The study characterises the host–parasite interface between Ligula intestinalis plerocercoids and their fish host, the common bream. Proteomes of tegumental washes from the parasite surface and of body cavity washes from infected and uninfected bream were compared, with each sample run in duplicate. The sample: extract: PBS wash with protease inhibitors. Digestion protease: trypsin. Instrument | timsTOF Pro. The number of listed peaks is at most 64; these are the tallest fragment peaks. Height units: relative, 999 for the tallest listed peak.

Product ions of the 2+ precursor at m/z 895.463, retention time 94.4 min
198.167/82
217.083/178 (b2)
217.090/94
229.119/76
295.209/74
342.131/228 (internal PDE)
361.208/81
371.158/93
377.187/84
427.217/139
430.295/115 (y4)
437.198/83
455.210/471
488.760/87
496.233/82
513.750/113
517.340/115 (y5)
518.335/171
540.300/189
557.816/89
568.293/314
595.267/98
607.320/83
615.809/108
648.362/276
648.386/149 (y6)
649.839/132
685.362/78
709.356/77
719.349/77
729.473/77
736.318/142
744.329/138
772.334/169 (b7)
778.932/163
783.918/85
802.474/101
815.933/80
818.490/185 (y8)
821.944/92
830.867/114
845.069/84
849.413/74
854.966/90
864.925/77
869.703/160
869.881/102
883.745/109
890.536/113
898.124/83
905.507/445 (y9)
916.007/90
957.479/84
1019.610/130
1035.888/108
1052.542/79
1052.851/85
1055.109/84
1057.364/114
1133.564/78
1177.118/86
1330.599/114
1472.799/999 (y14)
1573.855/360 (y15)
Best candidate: DTTPDELLSAVMSAVIK
Assignment confidence: almost certain
Molecular formula: C77H132N18O28S
Intensity explained: 32%
Bond coverage: 8 of 16
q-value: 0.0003